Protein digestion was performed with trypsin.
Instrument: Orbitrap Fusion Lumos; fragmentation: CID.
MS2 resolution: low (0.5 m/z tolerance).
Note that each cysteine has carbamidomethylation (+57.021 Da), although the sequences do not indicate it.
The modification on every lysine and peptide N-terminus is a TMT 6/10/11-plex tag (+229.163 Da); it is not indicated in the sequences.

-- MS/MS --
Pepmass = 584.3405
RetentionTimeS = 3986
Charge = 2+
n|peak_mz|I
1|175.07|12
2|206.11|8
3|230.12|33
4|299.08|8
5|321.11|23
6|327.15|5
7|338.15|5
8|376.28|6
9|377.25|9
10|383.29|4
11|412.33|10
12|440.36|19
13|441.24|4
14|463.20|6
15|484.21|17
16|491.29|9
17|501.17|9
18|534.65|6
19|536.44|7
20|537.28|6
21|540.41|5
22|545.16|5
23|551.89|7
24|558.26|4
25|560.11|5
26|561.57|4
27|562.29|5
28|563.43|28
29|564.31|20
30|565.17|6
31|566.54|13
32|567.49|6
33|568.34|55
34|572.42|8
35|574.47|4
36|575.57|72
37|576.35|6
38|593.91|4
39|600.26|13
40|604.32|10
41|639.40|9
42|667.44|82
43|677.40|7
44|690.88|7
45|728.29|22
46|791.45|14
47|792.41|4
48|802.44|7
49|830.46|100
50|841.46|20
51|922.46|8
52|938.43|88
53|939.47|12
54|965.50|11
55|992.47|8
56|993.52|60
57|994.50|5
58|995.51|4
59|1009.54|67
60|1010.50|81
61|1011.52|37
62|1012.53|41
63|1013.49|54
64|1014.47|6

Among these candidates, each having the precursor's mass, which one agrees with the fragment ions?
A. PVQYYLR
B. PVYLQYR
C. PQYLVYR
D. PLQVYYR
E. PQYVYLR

Option D.

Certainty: 0.95
Interpreted peaks: 830.46: b5, 667.44: b4, 575.57: precursor-H2O^2+, 993.52: b6, 568.34: b3, 321.11: y2-NH3, 728.29: y5, 841.46: y6, 440.36: b2, 484.21: y3-NH3, 600.26: y4, 175.07: y1, 965.50: a6, 412.33: a2, 501.17: y3, 639.40: a4, 299.08: a1, 802.44: a5, 338.15: y2, 540.41: a3, 994.50: b6 iso1, 327.15: b1, 441.24: b2 iso1